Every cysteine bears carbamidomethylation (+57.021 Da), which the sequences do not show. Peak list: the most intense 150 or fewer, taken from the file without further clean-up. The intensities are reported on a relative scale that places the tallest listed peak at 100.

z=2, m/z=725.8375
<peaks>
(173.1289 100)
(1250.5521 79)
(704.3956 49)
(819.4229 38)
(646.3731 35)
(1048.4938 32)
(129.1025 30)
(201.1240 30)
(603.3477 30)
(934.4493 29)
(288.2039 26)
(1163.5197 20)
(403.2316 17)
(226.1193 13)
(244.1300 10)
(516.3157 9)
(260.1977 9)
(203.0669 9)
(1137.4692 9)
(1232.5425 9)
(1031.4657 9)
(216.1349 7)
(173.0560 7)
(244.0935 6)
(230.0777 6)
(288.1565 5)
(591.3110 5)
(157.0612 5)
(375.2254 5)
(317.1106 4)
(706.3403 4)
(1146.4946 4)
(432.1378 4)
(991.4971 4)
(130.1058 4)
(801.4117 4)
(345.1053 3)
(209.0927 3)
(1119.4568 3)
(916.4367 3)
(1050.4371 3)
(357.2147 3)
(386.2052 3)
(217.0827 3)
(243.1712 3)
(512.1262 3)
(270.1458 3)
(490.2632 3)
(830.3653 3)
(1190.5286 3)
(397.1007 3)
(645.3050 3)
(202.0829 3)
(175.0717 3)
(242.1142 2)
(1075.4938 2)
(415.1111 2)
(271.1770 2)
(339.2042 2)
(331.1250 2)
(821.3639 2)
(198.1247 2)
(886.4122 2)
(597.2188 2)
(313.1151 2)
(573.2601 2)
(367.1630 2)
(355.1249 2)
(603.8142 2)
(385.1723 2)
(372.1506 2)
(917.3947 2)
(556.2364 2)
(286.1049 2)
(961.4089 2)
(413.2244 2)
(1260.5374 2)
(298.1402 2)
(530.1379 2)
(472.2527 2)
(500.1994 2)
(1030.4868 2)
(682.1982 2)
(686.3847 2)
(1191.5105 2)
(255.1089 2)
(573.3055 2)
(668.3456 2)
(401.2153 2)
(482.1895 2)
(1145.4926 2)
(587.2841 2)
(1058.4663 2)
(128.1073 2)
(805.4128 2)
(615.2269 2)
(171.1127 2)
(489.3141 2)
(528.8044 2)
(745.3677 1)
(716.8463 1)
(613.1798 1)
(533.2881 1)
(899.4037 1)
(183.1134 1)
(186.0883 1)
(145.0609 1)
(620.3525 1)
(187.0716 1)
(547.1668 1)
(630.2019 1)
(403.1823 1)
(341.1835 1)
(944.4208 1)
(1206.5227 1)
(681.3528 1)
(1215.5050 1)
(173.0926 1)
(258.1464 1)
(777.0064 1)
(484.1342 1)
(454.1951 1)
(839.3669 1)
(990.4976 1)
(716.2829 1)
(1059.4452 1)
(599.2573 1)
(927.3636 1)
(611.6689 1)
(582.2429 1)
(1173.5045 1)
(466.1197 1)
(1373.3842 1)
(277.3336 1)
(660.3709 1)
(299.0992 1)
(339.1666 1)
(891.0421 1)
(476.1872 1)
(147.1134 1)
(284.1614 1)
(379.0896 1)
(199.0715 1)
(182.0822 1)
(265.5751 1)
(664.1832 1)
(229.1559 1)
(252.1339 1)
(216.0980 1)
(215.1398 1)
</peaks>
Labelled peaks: y2 +RL (288.2039); y3 +D (403.2316); y4 +I (516.3157); y5 +S (603.3477); y6 +T (704.3956); y7 +D (819.4229); y8 +D (934.4493); y9 +N (1048.4938); y10 +D (1163.5197); y11 +S (1250.5521); b2 +SL (201.1240); b3 +S (288.1565); b4 +D (403.1823); y2-NH3 (271.1770); y3-NH3 (386.2052); y6-H2O (686.3847); y7-H2O (801.4117); y8-H2O (916.4367); y9-H2O (1030.4868); y9-NH3 (1031.4657); y10-NH3 (1146.4946); y10-H2O(2+) (573.2601); y11-H2O (1232.5425); b2-H2O (183.1134); b3-H2O (270.1458); b4-H2O (385.1723); b5-NH3 (500.1994); b6-NH3 (615.2269); a2 (173.1289); internal SD-CO (175.0717); internal DT-H2O (199.0715); internal DN-CO (202.0829); internal SD (203.0669); internal DT (217.0827); internal DN (230.0777); internal SDN-H2O (299.0992); internal SDN (317.1106); internal DND (345.1053); internal SDND (432.1378); internal SIDR (472.2527)
Potential peptides:
#1 SLSDNDDTSIDRL - secure, 99%
Share of listed intensity explained: 63%
Bond coverage: 10 of 12
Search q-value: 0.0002
Species: Caenorhabditis elegans
Cleavage: one end was not made by the enzyme
Residues whose order the peaks leave open: S1-L2, R12-L13

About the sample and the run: The sample originates from Caenorhabditis elegans. The study asks whether the disordered C-terminal domain of the synaptonemal complex protein SYP-4 carries phosphorylation sites that regulate meiotic crossovers in C. elegans. HA-tagged SYP-4 was immunoprecipitated from meiotic nuclei of synchronised young adults (three biological replicates; two trypsin-digested, one chymotrypsin-digested) and analysed for phosphosites. There are no treatment or genotype comparisons. Sample conditions: strain: syp-4::ha(ie29); gfp::cosa-1(meIs8); genotype: HA-tagged SYP-4, GFP-tagged COSA-1; material: meiotic nuclei from germline; time: young adult (48 hours after L1); medium: peptone-enriched nematode growth medium with E. coli OP50; treatment: bait: anti-HA antibody (SYP-4::HA); extract: anti-HA immunoprecipitation, in-gel digestion. Enzyme: chymotrypsin.